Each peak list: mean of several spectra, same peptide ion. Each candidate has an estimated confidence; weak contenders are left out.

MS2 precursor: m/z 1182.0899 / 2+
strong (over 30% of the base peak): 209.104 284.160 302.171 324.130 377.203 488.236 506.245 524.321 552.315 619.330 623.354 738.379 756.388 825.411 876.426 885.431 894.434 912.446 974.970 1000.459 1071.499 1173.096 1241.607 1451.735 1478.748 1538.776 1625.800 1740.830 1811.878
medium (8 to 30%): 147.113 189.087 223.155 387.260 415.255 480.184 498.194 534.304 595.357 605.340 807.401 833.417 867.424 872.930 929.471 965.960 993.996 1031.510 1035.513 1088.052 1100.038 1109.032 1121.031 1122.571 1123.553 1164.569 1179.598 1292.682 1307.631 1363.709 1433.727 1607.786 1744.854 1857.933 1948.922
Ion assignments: 147.11 is y1 +K; 377.20 is y3 +TE; 506.25 is y4 +E; 619.33 is y5 +I; 756.39 is y6 +H; 885.43 is y7 +E; 1000.46 is y8 +D; 1071.50 is y9 +A; 1241.61 is y11 +GL; 1451.74 is y13 +PL; 1538.78 is y14 +S; 1625.80 is y15 +S; 1740.83 is y16 +D; 1811.88 is y17 +A; 1948.92 is y18 +H; 974.97 is y18++; 1031.51 is y19++ +L; 1088.05 is y20++ +L; 189.09 is b2 +TS; 302.17 is b3 +L; 415.26 is b4 +L; 552.32 is b5 +H; 623.35 is b6 +A; 738.38 is b7 +D; 825.41 is b8 +S; 912.45 is b9 +S; 1122.57 is b11 +PL; 1179.60 is b12 +G; 1292.68 is b13 +L; 1363.71 is b14 +A; 1478.75 is b15 +D; 1607.79 is b16 +E; 1744.85 is b17 +H; 872.93 is b17++; 1857.93 is b18 +I; 929.47 is b18++; 994.00 is b19++ +E; 1109.03 is b21++ +TE; 488.24 is y4-H2O; 867.42 is y7-H2O; 1433.73 is y13-H2O; 965.96 is y18-H2O++; 284.16 is b3-H2O; 534.30 is b5-H2O; 605.34 is b6-H2O; 807.40 is b8-H2O; 894.43 is b9-H2O; 1035.51 is b20-H2O++; 1100.04 is b21-H2O++; 387.26 is a4; 524.32 is a5; 595.36 is a6; 1173.10 is parent-H2O++; 209.10 is int(HA); 324.13 is int(HAD)
Candidates:
- TSLLHADSSPLGLADEHIETEK [0.99]
Order not fixed by the main ion series: T1-S2, P10-L11, T20-E21

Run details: The sample originates from Escherichia coli. Which fragmentation method? HCD.